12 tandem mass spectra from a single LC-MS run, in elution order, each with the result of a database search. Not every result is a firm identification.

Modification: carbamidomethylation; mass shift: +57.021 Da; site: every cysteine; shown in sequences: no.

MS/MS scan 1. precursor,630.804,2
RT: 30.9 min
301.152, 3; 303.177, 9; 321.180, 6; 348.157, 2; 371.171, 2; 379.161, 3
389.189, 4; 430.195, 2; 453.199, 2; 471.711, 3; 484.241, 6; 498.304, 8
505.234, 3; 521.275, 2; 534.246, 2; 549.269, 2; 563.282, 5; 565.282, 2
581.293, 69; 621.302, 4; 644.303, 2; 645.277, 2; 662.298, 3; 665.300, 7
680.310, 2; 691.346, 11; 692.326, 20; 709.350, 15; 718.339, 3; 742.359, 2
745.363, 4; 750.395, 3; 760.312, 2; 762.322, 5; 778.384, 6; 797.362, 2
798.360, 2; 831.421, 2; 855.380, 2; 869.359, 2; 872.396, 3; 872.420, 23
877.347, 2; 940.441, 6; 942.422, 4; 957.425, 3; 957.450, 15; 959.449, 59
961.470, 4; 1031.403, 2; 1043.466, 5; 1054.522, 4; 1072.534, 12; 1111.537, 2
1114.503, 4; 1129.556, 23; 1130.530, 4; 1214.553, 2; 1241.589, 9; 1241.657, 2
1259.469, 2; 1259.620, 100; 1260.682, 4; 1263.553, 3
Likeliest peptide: MGLSYQPYSSK
Probability: 99%
Alternative assignments: none
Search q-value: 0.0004; Protein: Aromatic hydrocarbon degradation protein (D1632_07930, A0A3M7LC37)
Peak identities:
mz,ion
321.18,y3
484.24,y4
581.29,y5
709.35,y6
872.42,y7
959.45,y8
1072.53,y9
1129.56,y10
565.28,y10++
389.19,b4
680.31,b6
940.44,b8
1114.50,b10
563.28,y5-H2O
691.35,y6-H2O
692.33,y6-NH3
855.38,y7-NH3
942.42,y8-NH3
471.71,y8-NH3++
1054.52,y9-H2O
1111.54,y10-H2O
371.17,b4-H2O
534.25,b5-H2O
662.30,b6-H2O
348.16,int(PYS)
379.16,int(SYQ)

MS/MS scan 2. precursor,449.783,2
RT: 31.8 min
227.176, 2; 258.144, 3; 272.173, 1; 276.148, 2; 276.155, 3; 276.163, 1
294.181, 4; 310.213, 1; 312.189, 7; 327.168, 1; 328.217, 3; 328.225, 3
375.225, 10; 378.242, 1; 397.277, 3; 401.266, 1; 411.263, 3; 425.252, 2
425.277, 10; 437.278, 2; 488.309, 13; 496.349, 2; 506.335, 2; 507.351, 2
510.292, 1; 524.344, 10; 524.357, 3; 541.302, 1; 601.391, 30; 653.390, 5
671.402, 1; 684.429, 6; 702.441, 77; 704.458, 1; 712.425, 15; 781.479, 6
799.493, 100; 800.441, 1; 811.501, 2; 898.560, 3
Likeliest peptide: VPTIIVEK
Probability: 99%
Alternative assignments: none
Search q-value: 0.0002
Peak identities:
mz,ion
276.16,y2
375.23,y3
488.31,y4
601.39,y5
702.44,y6
799.49,y7
411.26,b4
524.34,b5
258.14,y2-H2O
684.43,y6-H2O
781.48,y7-H2O
506.34,b5-H2O
496.35,a5
898.56,parent
227.18,int(II)
294.18,int(PTI-H2O)
310.21,int(TII-H2O)
312.19,int(PTI)
328.23,int(TII)
425.28,int(PTII)
653.39,int(PTIIVE)

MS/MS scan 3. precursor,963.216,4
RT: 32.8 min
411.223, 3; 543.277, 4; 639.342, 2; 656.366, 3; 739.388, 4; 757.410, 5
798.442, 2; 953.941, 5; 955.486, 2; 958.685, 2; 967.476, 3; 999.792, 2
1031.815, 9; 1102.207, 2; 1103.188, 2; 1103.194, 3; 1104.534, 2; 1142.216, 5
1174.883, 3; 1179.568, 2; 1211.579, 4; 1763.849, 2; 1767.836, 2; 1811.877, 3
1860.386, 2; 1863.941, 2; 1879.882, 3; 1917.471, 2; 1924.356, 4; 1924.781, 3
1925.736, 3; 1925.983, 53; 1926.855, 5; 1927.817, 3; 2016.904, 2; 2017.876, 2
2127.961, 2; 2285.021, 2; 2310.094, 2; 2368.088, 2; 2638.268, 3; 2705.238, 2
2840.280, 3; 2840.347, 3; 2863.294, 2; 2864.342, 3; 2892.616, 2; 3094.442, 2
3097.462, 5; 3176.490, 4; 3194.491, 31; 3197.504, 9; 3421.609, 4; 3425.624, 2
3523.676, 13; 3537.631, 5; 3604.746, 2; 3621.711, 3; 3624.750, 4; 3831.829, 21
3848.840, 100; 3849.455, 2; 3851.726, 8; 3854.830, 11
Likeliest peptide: LDVTNLTPGVHAVHIHEKGDCSAADGTSTGGHWNPAK
Probability: 90%
Alternative assignments: none
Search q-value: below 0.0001; Protein: Superoxide dismutase family protein (D1631_03185, A0A3M7TDQ3)
Peak identities:
mz,ion
967.48,y9
2016.90,y20
2840.28,y27
1031.82,y30+++
3194.49,y31
1103.19,y32+++
1174.88,y34+++
3621.71,y35
543.28,b5
656.37,b6
757.41,b7
2638.27,b25
3421.61,b33
1211.58,b35+++
3176.49,y31-H2O
3604.75,y35-NH3
1860.39,y36-NH3++
411.22,b4-H2O
639.34,b6-NH3
739.39,b7-H2O

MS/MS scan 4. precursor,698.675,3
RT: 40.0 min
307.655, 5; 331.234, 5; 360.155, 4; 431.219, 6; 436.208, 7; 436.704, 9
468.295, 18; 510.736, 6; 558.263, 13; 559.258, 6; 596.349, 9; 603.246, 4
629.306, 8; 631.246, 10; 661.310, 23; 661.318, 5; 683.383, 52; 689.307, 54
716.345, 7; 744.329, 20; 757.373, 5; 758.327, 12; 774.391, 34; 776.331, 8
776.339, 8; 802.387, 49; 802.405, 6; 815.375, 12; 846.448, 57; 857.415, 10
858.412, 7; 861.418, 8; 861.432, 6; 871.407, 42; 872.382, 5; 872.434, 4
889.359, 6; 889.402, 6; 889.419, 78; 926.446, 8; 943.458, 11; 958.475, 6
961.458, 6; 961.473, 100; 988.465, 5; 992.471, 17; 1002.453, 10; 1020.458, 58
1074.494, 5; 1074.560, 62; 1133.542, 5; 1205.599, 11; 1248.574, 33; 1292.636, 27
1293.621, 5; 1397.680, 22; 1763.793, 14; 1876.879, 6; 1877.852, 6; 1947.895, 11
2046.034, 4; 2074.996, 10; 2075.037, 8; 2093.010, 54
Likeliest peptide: TGRENMLSMLDYSQHIAK
Probability: 99%
Alternative assignments: none
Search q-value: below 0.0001; Protein: Phosphoserine aminotransferase (serC, A0A3M7LCU4)
Peak identities:
mz,ion
331.23,y3
468.30,y4
596.35,y5
683.38,y6
846.45,y7
961.47,y8
1074.56,y9
1205.60,y10
1292.64,y11
558.26,b5
689.31,b6
802.39,b7
889.42,b8
1020.46,b9
510.74,b9++
1133.54,b10
1248.57,b11
1763.79,b15
1876.88,b16
1947.90,b17
943.46,y8-H2O
988.47,y17-NH3++
871.41,b8-H2O
872.38,b8-NH3
436.21,b8-H2O++
436.70,b8-NH3++
1002.45,b9-H2O
661.31,a6
774.39,a7
992.47,a9

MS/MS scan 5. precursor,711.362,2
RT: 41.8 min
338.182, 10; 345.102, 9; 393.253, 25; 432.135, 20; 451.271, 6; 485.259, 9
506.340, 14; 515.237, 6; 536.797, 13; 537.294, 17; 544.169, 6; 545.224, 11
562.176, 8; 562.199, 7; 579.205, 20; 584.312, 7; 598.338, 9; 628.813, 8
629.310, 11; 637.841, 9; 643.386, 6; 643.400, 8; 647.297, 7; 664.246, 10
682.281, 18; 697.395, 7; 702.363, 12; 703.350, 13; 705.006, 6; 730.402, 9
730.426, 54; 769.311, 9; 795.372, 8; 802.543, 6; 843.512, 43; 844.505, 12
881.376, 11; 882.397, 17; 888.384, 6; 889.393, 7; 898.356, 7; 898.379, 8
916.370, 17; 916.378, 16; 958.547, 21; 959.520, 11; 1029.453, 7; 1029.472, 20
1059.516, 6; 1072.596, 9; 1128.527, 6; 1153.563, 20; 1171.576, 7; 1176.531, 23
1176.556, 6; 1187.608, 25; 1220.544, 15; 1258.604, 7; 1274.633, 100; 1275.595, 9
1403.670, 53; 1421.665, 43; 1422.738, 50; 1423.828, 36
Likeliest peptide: FSDNDLSHIFVK
Probability: 99%
Alternative assignments: none
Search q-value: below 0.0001; Protein: Deoxyribose-phosphate aldolase (deoC, A0A3M7TKE4)
Peak identities:
mz,ion
393.25,y3
506.34,y4
643.39,y5
730.43,y6
843.51,y7
958.55,y8
1072.60,y9
536.80,y9++
1187.61,y10
1274.63,y11
579.21,b5
916.38,b8
1029.47,b9
515.24,b9++
1176.53,b10
1275.60,b11
628.81,y11-H2O++
562.18,b5-NH3
898.38,b8-H2O
629.31,b11-H2O++
888.38,a8
702.36,parent-H2O++
338.18,int(LSH)
345.10,int(DND)
432.14,int(SDND)
451.27,int(LSHI)
889.39,a8 iso1

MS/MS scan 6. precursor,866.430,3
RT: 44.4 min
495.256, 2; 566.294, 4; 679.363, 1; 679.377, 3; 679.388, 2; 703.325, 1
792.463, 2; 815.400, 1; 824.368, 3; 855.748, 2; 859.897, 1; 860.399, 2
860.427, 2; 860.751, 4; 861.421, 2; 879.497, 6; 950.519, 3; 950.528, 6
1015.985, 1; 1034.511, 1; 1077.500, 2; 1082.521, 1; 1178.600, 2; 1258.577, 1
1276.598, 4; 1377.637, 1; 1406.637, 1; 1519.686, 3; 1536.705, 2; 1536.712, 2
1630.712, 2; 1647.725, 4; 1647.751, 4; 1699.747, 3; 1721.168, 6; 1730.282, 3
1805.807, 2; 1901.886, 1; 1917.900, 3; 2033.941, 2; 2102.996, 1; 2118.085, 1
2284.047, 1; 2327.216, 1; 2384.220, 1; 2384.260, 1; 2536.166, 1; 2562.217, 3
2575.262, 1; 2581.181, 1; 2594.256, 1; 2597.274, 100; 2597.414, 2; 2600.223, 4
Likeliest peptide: SSFLKDHFDAQENQASILANFSK
Probability: 99%
Alternative assignments: none
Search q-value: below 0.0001; Protein: TonB-dependent receptor (D1632_12670, A0A3M7L8W3)
Peak identities:
mz,ion
495.26,y4
566.29,y5
679.38,y6
792.46,y7
879.50,y8
950.53,y9
815.40,b7
1077.50,b9
1276.60,b11
703.33,b12++
1519.69,b13
1647.75,b14
824.37,b14++
859.90,b15++
1805.81,b16
2103.00,b19
1258.58,b11-H2O
1630.71,b14-NH3
1901.89,b17-NH3
860.43,parent-H2O+++
860.75,parent-NH3+++
2597.27,parent
860.40,b15++ iso1

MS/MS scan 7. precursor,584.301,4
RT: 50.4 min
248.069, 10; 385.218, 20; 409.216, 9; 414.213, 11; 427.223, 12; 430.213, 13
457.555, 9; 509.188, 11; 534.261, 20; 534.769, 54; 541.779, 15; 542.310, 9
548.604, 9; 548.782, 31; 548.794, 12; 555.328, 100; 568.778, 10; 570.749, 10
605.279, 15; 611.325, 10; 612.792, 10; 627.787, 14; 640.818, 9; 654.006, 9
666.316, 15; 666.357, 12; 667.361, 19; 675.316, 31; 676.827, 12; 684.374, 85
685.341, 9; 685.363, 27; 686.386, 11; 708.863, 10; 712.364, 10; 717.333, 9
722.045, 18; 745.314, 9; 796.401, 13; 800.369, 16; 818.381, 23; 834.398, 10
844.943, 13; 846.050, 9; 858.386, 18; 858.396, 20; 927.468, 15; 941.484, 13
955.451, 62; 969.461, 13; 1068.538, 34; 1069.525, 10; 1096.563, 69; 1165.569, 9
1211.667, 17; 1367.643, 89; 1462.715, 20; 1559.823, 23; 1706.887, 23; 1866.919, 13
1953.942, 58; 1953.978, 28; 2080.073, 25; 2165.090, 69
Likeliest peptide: GLPISCFNVHIPDSIEGITHK
Probability: 90%
Alternative assignments: none
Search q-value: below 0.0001
Peak identities:
mz,ion
385.22,y3
555.33,y5
684.37,y6
1096.56,y10
548.78,y10++
1559.82,y14
1706.89,y15
1866.92,y16
1953.94,y17
722.05,y19+++
541.78,y19++++
666.36,y6-H2O
844.94,y15-H2O++
605.28,int(PISCF)

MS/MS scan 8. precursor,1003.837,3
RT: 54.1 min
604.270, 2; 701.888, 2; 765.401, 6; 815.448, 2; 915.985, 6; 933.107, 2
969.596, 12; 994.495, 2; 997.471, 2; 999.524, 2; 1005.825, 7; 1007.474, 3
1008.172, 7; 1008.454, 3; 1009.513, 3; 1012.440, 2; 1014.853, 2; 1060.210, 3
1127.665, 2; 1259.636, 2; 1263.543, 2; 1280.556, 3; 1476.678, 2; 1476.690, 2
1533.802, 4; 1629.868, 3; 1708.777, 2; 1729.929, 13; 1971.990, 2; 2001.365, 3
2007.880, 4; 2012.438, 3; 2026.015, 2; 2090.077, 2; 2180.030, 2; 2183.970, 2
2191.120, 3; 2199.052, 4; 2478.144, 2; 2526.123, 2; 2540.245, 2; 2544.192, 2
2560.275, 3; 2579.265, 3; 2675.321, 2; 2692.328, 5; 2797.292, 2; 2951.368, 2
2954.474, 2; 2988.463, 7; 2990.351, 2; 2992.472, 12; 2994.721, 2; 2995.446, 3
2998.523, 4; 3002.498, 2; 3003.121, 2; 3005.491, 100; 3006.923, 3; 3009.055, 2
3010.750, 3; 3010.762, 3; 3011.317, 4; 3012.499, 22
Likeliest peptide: GFNIGDTNTCVTPVMM(ox)QGTPVEATLLVK
Probability: 80%
Alternative assignments: GFNIGDTNTCVTPVM(ox)MQGTPVEATLLVK (10%)
The doubt is over which residue is modified.
Peak identities (top candidate):
mz,ion
969.60,y9
1127.67,y11
701.89,y13++
1533.80,y14
1729.93,y16
915.99,y17++
2090.08,y19
2191.12,y20
604.27,b6
1280.56,b12
1476.68,b14
1263.54,b12-NH3

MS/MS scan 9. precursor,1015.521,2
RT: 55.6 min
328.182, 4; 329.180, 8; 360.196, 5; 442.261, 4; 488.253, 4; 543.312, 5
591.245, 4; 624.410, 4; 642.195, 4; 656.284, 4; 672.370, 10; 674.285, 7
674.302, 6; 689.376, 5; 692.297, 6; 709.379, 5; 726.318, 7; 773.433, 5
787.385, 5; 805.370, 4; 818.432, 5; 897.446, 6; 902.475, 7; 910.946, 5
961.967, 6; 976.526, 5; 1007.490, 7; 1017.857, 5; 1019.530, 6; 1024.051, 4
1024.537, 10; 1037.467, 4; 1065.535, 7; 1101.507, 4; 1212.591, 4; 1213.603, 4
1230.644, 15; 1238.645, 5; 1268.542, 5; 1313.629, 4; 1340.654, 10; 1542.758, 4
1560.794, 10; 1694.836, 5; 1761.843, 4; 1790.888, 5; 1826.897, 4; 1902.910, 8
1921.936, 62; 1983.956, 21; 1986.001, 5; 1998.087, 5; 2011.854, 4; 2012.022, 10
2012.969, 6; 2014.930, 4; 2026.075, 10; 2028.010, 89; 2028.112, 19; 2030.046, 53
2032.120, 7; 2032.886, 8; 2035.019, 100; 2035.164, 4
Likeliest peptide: SQLITFQFYETALQANR
Probability: 90%
Alternative assignments: none
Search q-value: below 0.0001; Protein: DUF2007 domain-containing protein (D1632_06220, A0A3M7L922)
Peak identities:
mz,ion
360.20,y3
488.25,y4
672.37,y6
773.43,y7
902.48,y8
1065.54,y9
1212.59,y10
1340.65,y11
329.18,b3
442.26,b4
543.31,b5
818.43,b7
1542.76,b13
1213.60,y10 iso1

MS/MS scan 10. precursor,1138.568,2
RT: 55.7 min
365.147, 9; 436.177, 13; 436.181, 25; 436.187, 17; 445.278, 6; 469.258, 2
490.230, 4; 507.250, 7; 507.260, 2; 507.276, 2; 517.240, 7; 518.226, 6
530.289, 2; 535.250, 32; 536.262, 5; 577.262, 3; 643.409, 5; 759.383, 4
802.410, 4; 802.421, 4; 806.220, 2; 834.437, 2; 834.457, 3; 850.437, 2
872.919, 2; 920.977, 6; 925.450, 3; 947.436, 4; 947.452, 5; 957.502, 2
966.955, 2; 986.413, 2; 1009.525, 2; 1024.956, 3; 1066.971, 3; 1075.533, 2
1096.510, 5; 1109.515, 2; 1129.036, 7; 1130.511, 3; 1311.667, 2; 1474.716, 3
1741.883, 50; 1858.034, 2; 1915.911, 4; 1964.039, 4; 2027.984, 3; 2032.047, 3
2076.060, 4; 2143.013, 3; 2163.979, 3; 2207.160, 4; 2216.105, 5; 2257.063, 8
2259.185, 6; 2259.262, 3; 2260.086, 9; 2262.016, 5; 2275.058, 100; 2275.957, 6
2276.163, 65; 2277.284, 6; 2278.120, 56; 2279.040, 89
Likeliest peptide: SNYAVPGLYFYDNEVVNIAK
Probability: 90%
Alternative assignments: none
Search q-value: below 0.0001; Protein: Glucose-1-phosphate thymidylyltransferase (rfbA, A0A3M7LE89)
Peak identities:
mz,ion
445.28,y4
643.41,y6
1311.67,y11
1474.72,y12
1741.88,y15
920.98,y16++
365.15,b3
436.18,b4
535.25,b5
802.41,b8
517.24,b5-H2O
518.23,b5-NH3
947.45,b9-H2O
507.26,a5

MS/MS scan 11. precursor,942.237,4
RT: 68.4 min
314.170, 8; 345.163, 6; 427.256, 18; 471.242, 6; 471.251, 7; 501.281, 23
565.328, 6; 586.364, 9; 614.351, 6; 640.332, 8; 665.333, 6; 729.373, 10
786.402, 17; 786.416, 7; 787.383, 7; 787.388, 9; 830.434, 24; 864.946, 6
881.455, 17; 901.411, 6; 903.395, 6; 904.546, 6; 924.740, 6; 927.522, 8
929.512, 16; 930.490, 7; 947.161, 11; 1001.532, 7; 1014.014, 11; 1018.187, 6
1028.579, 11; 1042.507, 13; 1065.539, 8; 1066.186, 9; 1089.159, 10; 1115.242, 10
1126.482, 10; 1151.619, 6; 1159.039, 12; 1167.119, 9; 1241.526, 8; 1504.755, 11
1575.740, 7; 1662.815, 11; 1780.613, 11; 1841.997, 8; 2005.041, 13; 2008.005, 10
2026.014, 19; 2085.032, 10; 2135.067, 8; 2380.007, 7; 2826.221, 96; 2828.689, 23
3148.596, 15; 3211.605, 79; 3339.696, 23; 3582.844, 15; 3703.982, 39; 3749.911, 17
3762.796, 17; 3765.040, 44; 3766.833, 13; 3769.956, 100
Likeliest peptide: AIELKPDM(ox)ANAHQNLVYTIIGDDAKVVDEINALR
Probability: 90%
Alternative assignments: none
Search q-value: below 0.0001
Peak identities:
mz,ion
586.36,y5
830.43,y7
929.51,y8
1028.58,y9
614.35,y11++
729.37,y13++
1842.00,y17
2005.04,y18
3211.61,y29
3339.70,y30
1151.62,y31+++
314.17,b3
427.26,b4
1662.82,b15
881.46,b16++
2026.01,b18
2008.01,b18-H2O

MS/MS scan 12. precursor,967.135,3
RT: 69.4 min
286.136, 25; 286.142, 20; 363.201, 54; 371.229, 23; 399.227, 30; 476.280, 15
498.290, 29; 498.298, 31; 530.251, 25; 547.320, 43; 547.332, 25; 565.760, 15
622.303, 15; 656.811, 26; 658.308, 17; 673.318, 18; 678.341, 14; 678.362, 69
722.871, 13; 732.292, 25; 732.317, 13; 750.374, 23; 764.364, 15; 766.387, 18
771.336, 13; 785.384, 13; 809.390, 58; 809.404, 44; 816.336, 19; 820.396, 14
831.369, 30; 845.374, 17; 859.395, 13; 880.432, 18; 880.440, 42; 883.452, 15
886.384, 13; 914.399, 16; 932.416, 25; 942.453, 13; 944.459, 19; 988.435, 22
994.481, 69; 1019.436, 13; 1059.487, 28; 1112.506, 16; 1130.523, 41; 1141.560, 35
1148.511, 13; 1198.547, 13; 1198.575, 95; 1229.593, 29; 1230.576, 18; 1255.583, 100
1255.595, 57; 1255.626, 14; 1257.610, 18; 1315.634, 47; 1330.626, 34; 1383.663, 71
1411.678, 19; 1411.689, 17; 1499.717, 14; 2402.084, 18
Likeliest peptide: ADVIVCGGSEAAVTASGVGGFNAMMALSTR
Probability: 99%
Alternative assignments: none
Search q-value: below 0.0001; Protein: 3-oxoacyl-[acyl-carrier-protein] synthase 2 (fabF, A0A3M7TJD1)
Peak identities:
mz,ion
363.20,y3
476.28,y4
547.32,y5
678.36,y6
809.40,y7
880.44,y8
994.48,y9
1141.56,y10
1198.58,y11
1255.60,y12
1411.68,y14
785.38,y16++
2402.08,y25
286.14,b3
399.23,b4
498.29,b5
859.40,b9
988.44,b10
1059.49,b11
1130.52,b12
1229.59,b13
1330.63,b14
1112.51,b12-H2O
1383.66,b15-H2O
371.23,a4

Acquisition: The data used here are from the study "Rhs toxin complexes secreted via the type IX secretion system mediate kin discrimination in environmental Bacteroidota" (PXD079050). Species sampled: Chryseobacterium nematophagum. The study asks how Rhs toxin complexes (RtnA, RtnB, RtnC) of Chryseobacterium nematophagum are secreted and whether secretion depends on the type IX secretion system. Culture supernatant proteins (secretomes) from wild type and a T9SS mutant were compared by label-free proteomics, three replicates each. The sample: material: culture supernatant (secreted proteins); time: overnight culture; extract: TCA precipitation. Proteins were cut into peptides with trypsin. Acquired on timsTOF HT.